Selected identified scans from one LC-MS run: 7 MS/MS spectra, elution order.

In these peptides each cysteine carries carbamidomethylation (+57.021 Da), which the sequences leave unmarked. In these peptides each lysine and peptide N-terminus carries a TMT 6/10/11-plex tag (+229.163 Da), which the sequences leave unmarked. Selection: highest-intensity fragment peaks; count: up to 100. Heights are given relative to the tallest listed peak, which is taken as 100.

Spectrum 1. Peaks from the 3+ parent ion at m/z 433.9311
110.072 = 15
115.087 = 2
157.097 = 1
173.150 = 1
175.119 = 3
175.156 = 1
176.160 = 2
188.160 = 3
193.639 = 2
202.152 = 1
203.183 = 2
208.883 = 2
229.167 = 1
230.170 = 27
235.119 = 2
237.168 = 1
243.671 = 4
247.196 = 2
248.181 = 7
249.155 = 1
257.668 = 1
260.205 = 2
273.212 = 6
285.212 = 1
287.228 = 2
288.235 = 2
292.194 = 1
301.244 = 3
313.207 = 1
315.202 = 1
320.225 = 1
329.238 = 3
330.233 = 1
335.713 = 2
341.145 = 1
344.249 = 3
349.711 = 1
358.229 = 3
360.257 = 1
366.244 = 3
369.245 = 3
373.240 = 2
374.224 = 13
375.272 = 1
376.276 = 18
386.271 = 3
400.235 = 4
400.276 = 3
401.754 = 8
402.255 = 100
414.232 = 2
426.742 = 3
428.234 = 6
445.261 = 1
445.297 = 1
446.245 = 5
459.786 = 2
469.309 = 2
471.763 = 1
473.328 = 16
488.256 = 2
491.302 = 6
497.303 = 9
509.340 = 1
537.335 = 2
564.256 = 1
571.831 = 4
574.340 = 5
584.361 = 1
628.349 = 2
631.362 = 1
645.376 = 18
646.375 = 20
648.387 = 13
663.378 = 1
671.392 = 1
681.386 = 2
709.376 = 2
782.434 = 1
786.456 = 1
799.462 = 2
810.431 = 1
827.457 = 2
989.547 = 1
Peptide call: RQPSEPK
Confidence: near certain, 98%
Alternatives: none
PTMs: only the fixed ones; Error: +0.2 ppm; Bond coverage: 5 of 6; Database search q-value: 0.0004; Taxon: Homo sapiens; Stretches of unproven order: P3-S4
Ions assigned:
m/z 376.276: y1
m/z 473.328: y2
m/z 237.168: y2++
m/z 786.456: y5
m/z 386.271: b1
m/z 193.639: b1++
m/z 257.668: b2++
m/z 349.711: b4++
m/z 827.457: b5
m/z 414.232: b5++
m/z 584.361: y3-H2O
m/z 671.392: y4-H2O
m/z 497.303: b2-NH3
m/z 249.155: b2-NH3++
m/z 681.386: b4-NH3
m/z 810.431: b5-NH3
m/z 799.462: a5
m/z 230.170: cleaved tag

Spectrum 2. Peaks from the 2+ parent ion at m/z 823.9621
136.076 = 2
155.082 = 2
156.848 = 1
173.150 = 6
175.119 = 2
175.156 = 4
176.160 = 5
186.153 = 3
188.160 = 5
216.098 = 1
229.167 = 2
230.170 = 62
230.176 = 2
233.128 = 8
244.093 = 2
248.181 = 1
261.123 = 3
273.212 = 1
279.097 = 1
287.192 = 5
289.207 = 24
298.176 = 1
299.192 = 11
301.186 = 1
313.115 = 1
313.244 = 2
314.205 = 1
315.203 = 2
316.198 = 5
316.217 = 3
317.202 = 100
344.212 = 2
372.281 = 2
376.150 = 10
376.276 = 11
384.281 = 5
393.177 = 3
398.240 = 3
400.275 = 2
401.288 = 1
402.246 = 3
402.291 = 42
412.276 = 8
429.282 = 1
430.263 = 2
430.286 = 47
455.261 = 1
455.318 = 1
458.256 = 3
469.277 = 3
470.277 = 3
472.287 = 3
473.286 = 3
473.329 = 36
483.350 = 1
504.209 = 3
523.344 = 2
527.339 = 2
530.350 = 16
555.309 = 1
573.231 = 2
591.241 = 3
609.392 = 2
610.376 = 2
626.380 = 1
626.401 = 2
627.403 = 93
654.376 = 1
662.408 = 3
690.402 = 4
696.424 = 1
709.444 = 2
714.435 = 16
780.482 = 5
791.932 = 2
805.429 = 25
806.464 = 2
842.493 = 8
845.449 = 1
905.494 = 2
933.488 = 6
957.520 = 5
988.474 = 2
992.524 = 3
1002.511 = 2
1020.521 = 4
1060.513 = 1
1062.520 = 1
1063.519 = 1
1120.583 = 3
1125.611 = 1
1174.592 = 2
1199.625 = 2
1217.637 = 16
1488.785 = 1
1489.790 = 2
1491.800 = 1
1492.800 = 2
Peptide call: SIPYDQSPGPK
Confidence: near certain, 99%
Alternatives: none
PTMs: only the fixed ones; Error: +0.9 ppm; Bond coverage: 10 of 10; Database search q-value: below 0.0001; Taxon: Homo sapiens; Stretches of unproven order: none
Ions assigned:
m/z 376.276: y1
m/z 473.329: y2
m/z 530.350: y3
m/z 627.403: y4
m/z 714.435: y5
m/z 842.493: y6
m/z 957.520: y7
m/z 1120.583: y8
m/z 1217.637: y9
m/z 317.202: b1
m/z 430.286: b2
m/z 527.339: b3
m/z 690.402: b4
m/z 805.429: b5
m/z 933.488: b6
m/z 1020.521: b7
m/z 1174.592: b9
m/z 455.318: y2-H2O
m/z 609.392: y4-H2O
m/z 610.376: y4-NH3
m/z 696.424: y5-H2O
m/z 1199.625: y9-H2O
m/z 412.276: b2-H2O
m/z 1002.511: b7-H2O
m/z 289.207: a1
m/z 402.291: a2
m/z 662.408: a4
m/z 905.494: a6
m/z 992.524: a7
m/z 155.082: int PG
m/z 216.098: int QS
m/z 233.128: int PY-CO
m/z 244.093: int DQ
m/z 261.123: int PY
m/z 279.097: int YD
m/z 376.150: int PYD
m/z 504.209: int PYDQ
m/z 591.241: int PYDQS
m/z 136.076: imm Y
m/z 230.170: cleaved tag

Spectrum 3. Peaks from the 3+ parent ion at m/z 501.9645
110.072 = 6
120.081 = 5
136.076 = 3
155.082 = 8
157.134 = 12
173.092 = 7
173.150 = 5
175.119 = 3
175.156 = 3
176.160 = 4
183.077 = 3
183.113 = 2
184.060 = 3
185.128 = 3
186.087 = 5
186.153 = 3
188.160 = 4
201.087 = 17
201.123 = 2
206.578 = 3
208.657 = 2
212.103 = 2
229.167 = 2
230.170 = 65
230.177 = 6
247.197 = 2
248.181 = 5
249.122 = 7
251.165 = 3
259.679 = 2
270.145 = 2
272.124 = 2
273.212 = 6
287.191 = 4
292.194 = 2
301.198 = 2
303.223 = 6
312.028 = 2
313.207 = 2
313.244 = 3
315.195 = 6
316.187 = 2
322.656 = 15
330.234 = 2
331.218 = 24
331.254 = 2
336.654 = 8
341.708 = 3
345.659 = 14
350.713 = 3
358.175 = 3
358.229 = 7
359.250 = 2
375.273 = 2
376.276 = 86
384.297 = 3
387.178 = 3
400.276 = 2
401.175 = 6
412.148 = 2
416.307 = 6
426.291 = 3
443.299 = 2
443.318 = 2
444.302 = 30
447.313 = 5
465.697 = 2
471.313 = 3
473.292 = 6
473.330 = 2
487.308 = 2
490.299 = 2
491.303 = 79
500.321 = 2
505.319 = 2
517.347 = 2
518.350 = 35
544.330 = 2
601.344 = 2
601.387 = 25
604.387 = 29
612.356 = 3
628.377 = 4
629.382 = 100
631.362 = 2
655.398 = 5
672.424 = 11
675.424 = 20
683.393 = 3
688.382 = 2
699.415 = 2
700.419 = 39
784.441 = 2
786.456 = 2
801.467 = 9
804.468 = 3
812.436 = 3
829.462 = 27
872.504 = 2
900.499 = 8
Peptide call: TLGQAEALDK
Confidence: near certain, 99%
Alternatives: none
PTMs: only the fixed ones; Error: +0.4 ppm; Bond coverage: 8 of 9; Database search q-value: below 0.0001; Taxon: Homo sapiens; Stretches of unproven order: G3-Q4
Ions assigned:
m/z 376.276: y1
m/z 491.303: y2
m/z 604.387: y3
m/z 675.424: y4
m/z 804.468: y5
m/z 331.218: b1
m/z 444.302: b2
m/z 629.382: b4
m/z 700.419: b5
m/z 829.462: b6
m/z 900.499: b7
m/z 359.250: y1-NH3
m/z 473.292: y2-H2O
m/z 786.456: y5-H2O
m/z 426.291: b2-H2O
m/z 612.356: b4-NH3
m/z 683.393: b5-NH3
m/z 812.436: b6-NH3
m/z 303.223: a1
m/z 416.307: a2
m/z 473.330: a3
m/z 601.387: a4
m/z 672.424: a5
m/z 801.467: a6
m/z 872.504: a7
m/z 157.134: int AL-CO
m/z 173.092: int AE-CO
m/z 183.077: int AE-H2O
m/z 185.128: int AL
m/z 186.087: int GQ
m/z 201.087: int AE
m/z 272.124: int AEA
m/z 230.170: cleaved tag

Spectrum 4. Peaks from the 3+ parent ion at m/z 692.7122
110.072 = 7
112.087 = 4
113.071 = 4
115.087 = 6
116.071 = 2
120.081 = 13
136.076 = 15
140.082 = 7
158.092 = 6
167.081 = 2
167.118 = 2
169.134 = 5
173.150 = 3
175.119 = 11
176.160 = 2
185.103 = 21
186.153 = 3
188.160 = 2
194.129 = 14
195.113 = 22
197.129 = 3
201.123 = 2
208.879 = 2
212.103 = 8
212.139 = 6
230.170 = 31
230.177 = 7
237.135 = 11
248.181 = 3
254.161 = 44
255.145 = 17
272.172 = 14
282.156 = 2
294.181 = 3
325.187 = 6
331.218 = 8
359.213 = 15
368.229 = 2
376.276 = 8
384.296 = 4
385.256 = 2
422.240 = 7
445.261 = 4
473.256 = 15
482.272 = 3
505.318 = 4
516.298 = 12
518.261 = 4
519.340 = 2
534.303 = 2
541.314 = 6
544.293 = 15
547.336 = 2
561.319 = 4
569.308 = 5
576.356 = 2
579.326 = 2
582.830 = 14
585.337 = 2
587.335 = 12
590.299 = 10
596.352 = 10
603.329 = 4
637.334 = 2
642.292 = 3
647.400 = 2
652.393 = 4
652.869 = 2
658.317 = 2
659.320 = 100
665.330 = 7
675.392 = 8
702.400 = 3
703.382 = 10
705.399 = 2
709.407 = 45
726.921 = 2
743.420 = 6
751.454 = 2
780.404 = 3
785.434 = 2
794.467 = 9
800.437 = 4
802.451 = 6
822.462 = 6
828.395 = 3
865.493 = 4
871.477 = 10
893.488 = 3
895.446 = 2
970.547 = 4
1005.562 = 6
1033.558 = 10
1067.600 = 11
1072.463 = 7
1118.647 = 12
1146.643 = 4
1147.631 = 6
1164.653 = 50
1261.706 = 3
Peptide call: ENADPRPPVQFPNLPR
Confidence: near certain, 99%
Alternatives: none
PTMs: only the fixed ones; Error: +1.6 ppm; Bond coverage: 13 of 15; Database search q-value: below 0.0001; Taxon: Homo sapiens; Stretches of unproven order: P5-R6, P12-N13
Ions assigned:
m/z 175.119: y1
m/z 272.172: y2
m/z 385.256: y3
m/z 596.352: y5
m/z 743.420: y6
m/z 871.477: y7
m/z 970.547: y8
m/z 1067.600: y9
m/z 534.303: y9++
m/z 1164.653: y10
m/z 582.830: y10++
m/z 709.407: y12++
m/z 359.213: b1
m/z 473.256: b2
m/z 544.293: b3
m/z 659.320: b4
m/z 603.329: b9++
m/z 158.092: y1-NH3
m/z 254.161: y2-H2O
m/z 255.145: y2-NH3
m/z 368.229: y3-NH3
m/z 482.272: y4-NH3
m/z 579.326: y5-NH3
m/z 1147.631: y10-NH3
m/z 642.292: b4-NH3
m/z 895.446: b6-NH3
m/z 331.218: a1
m/z 445.261: a2
m/z 516.298: a3
m/z 167.118: int PP-CO
m/z 169.134: int PV-CO
m/z 195.113: int PP
m/z 197.129: int PV
m/z 212.103: int PN
m/z 294.181: int PPV
m/z 325.187: int PVQ
m/z 422.240: int PPVQ
m/z 547.336: int PRPPV
m/z 569.308: int PPVQF
m/z 675.392: int PRPPVQ
m/z 112.087: imm R-NH3
m/z 120.081: imm F
m/z 230.170: cleaved tag

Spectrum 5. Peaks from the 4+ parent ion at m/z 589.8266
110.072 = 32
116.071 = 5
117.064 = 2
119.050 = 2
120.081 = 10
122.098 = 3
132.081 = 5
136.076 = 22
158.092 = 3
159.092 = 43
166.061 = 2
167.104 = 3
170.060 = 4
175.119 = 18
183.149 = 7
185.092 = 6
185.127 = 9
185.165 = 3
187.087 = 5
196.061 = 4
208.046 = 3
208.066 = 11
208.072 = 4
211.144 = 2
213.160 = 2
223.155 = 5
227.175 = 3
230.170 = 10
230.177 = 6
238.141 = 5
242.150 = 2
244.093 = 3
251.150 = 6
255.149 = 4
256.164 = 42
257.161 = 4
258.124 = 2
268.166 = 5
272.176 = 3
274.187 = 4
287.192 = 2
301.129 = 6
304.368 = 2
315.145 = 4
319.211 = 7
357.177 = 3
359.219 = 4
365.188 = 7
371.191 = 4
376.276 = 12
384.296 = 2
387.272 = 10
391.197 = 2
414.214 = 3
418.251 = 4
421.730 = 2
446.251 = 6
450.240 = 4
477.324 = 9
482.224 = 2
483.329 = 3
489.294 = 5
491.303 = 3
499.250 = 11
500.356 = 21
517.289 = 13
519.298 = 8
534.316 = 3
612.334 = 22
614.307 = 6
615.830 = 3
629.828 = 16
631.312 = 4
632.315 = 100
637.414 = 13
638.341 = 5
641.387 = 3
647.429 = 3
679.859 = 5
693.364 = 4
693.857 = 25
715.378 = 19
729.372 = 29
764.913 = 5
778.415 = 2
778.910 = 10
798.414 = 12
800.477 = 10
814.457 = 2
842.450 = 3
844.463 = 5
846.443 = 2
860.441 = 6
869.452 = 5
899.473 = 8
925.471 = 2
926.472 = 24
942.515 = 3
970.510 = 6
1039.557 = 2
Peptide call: TSTPLDREEQAVYHLLVR
Confidence: near certain, 99%
Alternatives: none
PTMs: only the fixed ones; Error: +1.0 ppm; Bond coverage: 12 of 17; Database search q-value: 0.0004; Taxon: Homo sapiens; Stretches of unproven order: T1-S2, P4-D6, R7-E9
Ions assigned:
m/z 175.119: y1
m/z 274.187: y2
m/z 387.272: y3
m/z 500.356: y4
m/z 637.414: y5
m/z 319.211: y5++
m/z 800.477: y6
m/z 418.251: b2
m/z 519.298: b3
m/z 844.463: b6
m/z 629.828: b9++
m/z 693.857: b10++
m/z 729.372: b11++
m/z 778.910: b12++
m/z 860.441: b13++
m/z 158.092: y1-NH3
m/z 257.161: y2-NH3
m/z 483.329: y4-NH3
m/z 491.303: a3
m/z 414.214: int YHL
m/z 110.072: imm H
m/z 136.076: imm Y
m/z 230.170: cleaved tag

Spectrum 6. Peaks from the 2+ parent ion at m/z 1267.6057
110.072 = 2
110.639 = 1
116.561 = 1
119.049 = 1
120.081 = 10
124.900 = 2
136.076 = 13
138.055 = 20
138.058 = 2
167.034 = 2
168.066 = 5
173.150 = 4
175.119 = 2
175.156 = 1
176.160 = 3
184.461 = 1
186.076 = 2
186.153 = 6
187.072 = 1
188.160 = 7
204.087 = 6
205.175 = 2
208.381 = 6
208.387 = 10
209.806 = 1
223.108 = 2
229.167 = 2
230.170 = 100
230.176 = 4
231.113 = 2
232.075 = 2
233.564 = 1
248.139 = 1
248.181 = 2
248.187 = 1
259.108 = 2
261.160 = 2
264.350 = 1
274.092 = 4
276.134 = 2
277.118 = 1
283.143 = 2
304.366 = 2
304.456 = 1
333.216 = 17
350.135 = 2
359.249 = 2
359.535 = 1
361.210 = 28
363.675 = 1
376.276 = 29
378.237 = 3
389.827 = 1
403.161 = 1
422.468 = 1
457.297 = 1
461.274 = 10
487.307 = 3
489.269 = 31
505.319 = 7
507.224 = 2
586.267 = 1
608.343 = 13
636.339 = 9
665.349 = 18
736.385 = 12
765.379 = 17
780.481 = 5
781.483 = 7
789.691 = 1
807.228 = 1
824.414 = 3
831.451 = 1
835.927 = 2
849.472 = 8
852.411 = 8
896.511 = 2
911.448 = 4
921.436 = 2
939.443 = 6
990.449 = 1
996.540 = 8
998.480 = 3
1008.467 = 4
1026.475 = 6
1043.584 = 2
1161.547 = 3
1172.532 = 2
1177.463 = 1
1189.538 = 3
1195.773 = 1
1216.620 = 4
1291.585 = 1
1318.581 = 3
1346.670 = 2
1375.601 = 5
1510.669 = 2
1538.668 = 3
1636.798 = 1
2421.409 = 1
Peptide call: MQFESSSYEGYFLACEK
Confidence: near certain, 99%
Alternatives: none
PTMs: only the fixed ones; Error: +2.3 ppm; Bond coverage: 16 of 16; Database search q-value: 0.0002; Taxon: Homo sapiens; Stretches of unproven order: none
Ions assigned:
m/z 376.276: y1
m/z 505.319: y2
m/z 665.349: y3
m/z 736.385: y4
m/z 849.472: y5
m/z 996.540: y6
m/z 1216.620: y8
m/z 361.210: b1
m/z 489.269: b2
m/z 636.339: b3
m/z 765.379: b4
m/z 852.411: b5
m/z 939.443: b6
m/z 1026.475: b7
m/z 1189.538: b8
m/z 1318.581: b9
m/z 1375.601: b10
m/z 1538.668: b11
m/z 359.249: y1-NH3
m/z 487.307: y2-H2O
m/z 831.451: y5-H2O
m/z 921.436: b6-H2O
m/z 1008.467: b7-H2O
m/z 333.216: a1
m/z 461.274: a2
m/z 608.343: a3
m/z 824.414: a5
m/z 911.448: a6
m/z 998.480: a7
m/z 1161.547: a8
m/z 1510.669: a11
m/z 187.072: int EG
m/z 232.075: int AC
m/z 248.139: int QF-CO
m/z 259.108: int FE-H2O
m/z 261.160: int FL
m/z 276.134: int QF
m/z 277.118: int FE
m/z 350.135: int YEG
m/z 120.081: imm F
m/z 136.076: imm Y
m/z 230.170: cleaved tag

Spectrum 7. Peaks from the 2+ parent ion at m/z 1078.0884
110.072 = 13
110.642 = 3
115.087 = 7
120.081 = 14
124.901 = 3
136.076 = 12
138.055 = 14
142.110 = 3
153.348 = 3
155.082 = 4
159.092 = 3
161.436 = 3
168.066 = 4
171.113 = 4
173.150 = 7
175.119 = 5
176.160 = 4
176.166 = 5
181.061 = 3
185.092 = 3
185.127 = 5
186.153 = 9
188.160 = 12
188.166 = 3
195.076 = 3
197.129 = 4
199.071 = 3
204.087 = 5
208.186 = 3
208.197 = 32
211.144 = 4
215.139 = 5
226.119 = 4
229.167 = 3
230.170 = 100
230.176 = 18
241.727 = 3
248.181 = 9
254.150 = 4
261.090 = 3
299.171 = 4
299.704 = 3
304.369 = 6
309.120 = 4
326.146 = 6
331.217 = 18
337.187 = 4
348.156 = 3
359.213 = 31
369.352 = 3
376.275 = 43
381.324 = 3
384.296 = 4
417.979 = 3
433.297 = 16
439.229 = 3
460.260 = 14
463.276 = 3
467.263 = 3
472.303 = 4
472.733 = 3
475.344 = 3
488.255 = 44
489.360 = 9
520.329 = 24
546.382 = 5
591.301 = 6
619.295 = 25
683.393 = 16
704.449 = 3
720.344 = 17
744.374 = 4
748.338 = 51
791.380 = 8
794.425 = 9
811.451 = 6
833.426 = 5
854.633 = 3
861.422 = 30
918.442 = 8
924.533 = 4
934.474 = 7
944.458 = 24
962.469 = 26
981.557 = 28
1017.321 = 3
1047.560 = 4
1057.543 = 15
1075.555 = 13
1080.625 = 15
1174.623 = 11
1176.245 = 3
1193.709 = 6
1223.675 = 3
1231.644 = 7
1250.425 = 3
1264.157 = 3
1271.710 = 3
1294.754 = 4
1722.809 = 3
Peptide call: EEMELTLVGLQYSGK
Confidence: near certain, 99%
Alternatives: none
PTMs: only the fixed ones; Error: -1.2 ppm; Bond coverage: 14 of 14; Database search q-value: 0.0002; Stretches of unproven order: none
Ions assigned:
m/z 376.275: y1
m/z 433.297: y2
m/z 520.329: y3
m/z 683.393: y4
m/z 811.451: y5
m/z 924.533: y6
m/z 981.557: y7
m/z 1080.625: y8
m/z 1193.709: y9
m/z 1294.754: y10
m/z 359.213: b1
m/z 488.255: b2
m/z 619.295: b3
m/z 748.338: b4
m/z 861.422: b5
m/z 962.469: b6
m/z 1075.555: b7
m/z 1174.623: b8
m/z 1231.644: b9
m/z 794.425: y5-NH3
m/z 944.458: b6-H2O
m/z 1057.543: b7-H2O
m/z 331.217: a1
m/z 460.260: a2
m/z 591.301: a3
m/z 720.344: a4
m/z 833.426: a5
m/z 934.474: a6
m/z 1047.560: a7
m/z 171.113: int GL
m/z 197.129: int LT-H2O
m/z 215.139: int LT
m/z 261.090: int EM
m/z 299.171: int GLQ
m/z 136.076: imm Y
m/z 230.170: cleaved tag

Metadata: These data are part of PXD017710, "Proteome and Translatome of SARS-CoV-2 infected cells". Sampled organism(s): Homo sapiens. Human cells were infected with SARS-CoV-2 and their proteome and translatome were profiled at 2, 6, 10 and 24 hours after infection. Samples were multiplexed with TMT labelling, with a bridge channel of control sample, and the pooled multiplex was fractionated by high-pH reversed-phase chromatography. Recorded for this sample: run type: fraction series; material: cells; fraction: 4. Digestion protease: trypsin. Instrument: Q Exactive HF; fragmentation: HCD.